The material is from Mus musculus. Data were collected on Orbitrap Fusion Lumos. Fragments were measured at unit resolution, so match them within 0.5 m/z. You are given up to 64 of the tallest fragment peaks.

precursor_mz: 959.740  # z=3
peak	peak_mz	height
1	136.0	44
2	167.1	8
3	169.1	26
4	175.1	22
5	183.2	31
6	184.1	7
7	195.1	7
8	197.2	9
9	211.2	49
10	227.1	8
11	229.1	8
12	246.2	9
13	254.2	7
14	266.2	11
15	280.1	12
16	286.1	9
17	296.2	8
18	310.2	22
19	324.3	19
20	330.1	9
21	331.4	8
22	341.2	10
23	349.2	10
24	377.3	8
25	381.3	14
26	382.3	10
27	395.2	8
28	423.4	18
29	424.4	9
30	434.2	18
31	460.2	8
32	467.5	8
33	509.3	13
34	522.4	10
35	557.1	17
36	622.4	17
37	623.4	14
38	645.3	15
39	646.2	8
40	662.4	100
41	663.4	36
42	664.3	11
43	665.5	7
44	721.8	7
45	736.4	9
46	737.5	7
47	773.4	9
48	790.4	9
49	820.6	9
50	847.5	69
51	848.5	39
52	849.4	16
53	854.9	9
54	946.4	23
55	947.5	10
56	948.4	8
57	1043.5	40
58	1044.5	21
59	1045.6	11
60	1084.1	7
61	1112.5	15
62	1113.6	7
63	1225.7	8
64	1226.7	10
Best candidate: IPIVAQNS[Phospho]EEES[Phospho]PLS[Phospho]PVGQPMGMAR
Estimated confidence: 0.99
Not ruled out: -
Calculated mass: 2876.1928 Da
Intensity explained: 55%
Precursor neutral mass: 2876.198 Da
Stretches of unproven order: I1-P2, A5-Q6, S8-S15, Q19-M21
Marked peaks:
175.1: y1
183.2: a2
211.2: b2
229.1: y2-17
246.2: y2
296.2: a3
324.3: b3
377.3: y3
423.4: b4
434.2: y4
522.4: y10^2
622.4: b6
645.3: y6-17
646.2: y6-17 iso1
662.4: y6 or y12^2
736.4: b7
773.4: y7-17
790.4: y7
847.5: y8
848.5: y8 iso1
946.4: y9
947.5: y9 iso1
1043.5: y10
1112.5: y11-98
1113.6: y11-98 iso1
1225.7: y12-98